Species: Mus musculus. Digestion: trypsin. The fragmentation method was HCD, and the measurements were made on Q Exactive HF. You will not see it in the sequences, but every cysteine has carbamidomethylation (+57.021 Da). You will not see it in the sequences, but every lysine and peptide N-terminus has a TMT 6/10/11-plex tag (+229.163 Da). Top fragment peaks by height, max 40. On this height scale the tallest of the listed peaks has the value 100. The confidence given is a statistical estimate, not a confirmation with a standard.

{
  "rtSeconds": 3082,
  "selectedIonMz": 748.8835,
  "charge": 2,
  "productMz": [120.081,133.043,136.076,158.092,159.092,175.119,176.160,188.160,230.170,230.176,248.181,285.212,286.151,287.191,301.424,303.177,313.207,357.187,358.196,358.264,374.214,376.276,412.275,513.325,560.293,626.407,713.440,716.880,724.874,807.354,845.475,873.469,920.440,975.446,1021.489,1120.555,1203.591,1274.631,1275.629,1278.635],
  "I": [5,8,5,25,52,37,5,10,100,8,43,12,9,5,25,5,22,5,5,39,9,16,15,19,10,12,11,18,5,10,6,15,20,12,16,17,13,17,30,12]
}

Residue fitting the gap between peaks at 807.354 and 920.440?
It works out to 113.086, which fits leucine or isoleucine (L/I) (residue mass 113.084).

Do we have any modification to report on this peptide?
Yes, the peptide has oxidation on M1.

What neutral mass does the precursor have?
(m/z − 1.00728) × 2 = 1495.752 Da.

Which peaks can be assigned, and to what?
{"y1+": 175.119, "y3+": 303.177, "y4+": 374.214, "y5+": 560.293, "y7+": 807.354, "y8+": 920.440, "y9+": 1021.489, "y10+": 1120.555, "y1-NH3+": 158.092, "y3-NH3+": 286.151, "y4-NH3+": 357.187, "b2-CH4SO+": 412.275, "b3-CH4SO+": 513.325, "b4-CH4SO+": 626.407, "b5-CH4SO+": 713.440, "b6-CH4SO+": 873.469, "precursor-CH4SO++": 716.880, "imm(C(cam))": 133.043, "imm(W)": 159.092, "cleaved tag": 230.170}

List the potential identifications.
M[Oxidation]VTISCWAGAR, firm, 99%

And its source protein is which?
Intercellular adhesion molecule 5 (Icam5, Q60625), residues 339 to 349.

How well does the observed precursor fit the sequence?
With a calculated m/z of 748.8812, the error comes to +3.1 ppm.

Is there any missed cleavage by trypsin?
None were missed.